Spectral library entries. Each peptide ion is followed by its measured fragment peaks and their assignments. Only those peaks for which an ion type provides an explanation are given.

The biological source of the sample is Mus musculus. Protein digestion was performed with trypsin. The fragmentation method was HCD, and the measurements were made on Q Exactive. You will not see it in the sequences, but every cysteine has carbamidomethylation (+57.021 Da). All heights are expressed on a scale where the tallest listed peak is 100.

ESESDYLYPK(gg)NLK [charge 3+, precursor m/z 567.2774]
129.102(19) "y1-H2O"
130.086(7) "y1-NH3"
136.076(100) "immonium Y"
147.113(8) "y1"
189.087(5) "a2"
199.071(15) "b2-H2O"
217.081(6) "b2"
249.159(8) "internal YL-CO"
251.102(5) "internal DY-CO"
277.155(6) "internal YL"
279.097(6) "internal DY"
328.114(10) "b3-H2O"
340.197(7) "internal PK(gg)"
357.219(42) "y5(2+)"
366.128(13) "internal SDY"
374.241(8) "y3"
438.751(16) "y6(2+)"
454.241(6) "internal PK(gg)N"
479.212(4) "internal SDYL"
530.173(15) "b5-H2O"
616.375(6) "y4"
693.241(8) "b6-H2O"
711.247(2) "b6"
713.430(87) "y5"
876.494(24) "y6"
989.578(5) "y7"
Confidence in the match: secure

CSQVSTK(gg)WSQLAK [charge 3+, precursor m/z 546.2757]
129.102(64) "y1-H2O"
130.086(29) "y1-NH3"
133.043(32) "a1"
147.113(54) "y1"
159.091(28) "immonium W"
216.098(30) "internal SQ"
218.150(31) "y2"
220.075(22) "a2"
228.133(8) "internal QV"
248.070(17) "b2"
331.233(10) "y3"
358.117(22) "b3-H2O"
376.128(48) "b3"
475.198(33) "b4"
487.775(9) "y7(2+)"
732.403(100) "y6"
Confidence in the match: secure

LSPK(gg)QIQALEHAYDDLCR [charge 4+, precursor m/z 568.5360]
173.129(71) "a2"
175.119(18) "y1"
201.123(63) "b2"
267.108(15) "internal EH"
335.150(7) "y2"
340.198(21) "internal PK(gg)"
448.233(38) "y3"
451.227(15) "internal ALEH"
468.257(68) "internal PK(gg)Q"
525.227(60) "y8(2+)"
563.260(33) "y4"
589.746(15) "y9(2+)"
646.291(23) "y10(2+)"
668.374(24) "b5"
678.286(30) "y5"
681.809(67) "y11(2+)"
691.006(71) "y16(3+)"
709.400(14) "internal PK(gg)QIQ"
736.832(28) "y12-H2O(2+)"
737.324(62) "y12-NH3(2+)"
745.835(22) "y12(2+)"
780.432(8) "internal PK(gg)QIQA"
802.383(8) "y13(2+)"
841.349(87) "y6"
912.389(100) "y7"
1049.446(49) "y8"
1178.484(21) "y9"
Confidence in the match: secure

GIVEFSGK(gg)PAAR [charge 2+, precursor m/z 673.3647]
120.081(16) "immonium F"
143.118(45) "a2"
171.113(55) "b2"
175.119(11) "y1"
229.118(41) "internal VE"
270.181(33) "b3"
414.247(64) "y4"
474.256(33) "y8(2+)"
713.402(53) "y6"
800.440(100) "y7"
947.508(55) "y8"
1076.549(63) "y9"
Confidence in the match: secure

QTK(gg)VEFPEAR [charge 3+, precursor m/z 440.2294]
101.071(6) "a1"
102.055(12) "immonium E"
120.081(85) "immonium F"
175.119(11) "y1"
199.107(5) "internal PE-CO"
213.087(3) "b2-NH3"
227.102(6) "internal PE"
236.629(54) "b3(2+)"
246.155(35) "y2"
357.184(2) "y3-H2O"
375.197(19) "y3"
455.221(10) "b3-NH3"
471.253(3) "internal K(gg)VE"
472.250(100) "b3"
554.291(5) "b4-NH3"
619.317(18) "y5"
682.350(12) "b5-H2O"
683.340(5) "b5-NH3"
748.354(7) "y6"
Confidence in the match: secure

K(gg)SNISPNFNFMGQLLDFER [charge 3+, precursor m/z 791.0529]
175.119(14) "y1"
186.087(5) "internal GQ"
212.103(6) "internal PN"
234.124(6) "internal NF-CO"
262.118(6) "internal NF"
304.161(7) "y2"
317.127(4) "internal MGQ"
451.230(31) "y3"
473.214(7) "internal PNFN"
501.753(6) "b8(2+)"
540.276(5) "b4-NH3"
557.303(18) "b4"
566.259(32) "y4"
620.282(7) "internal PNFNF"
626.327(6) "b5-H2O"
632.304(7) "b10(2+)"
644.336(32) "b5"
679.339(55) "y5"
855.428(26) "b7"
920.488(7) "y7"
960.476(5) "y8-NH3"
977.504(100) "y8"
1002.506(7) "b8"
1108.546(54) "y9"
1255.607(18) "y10"
Confidence in the match: secure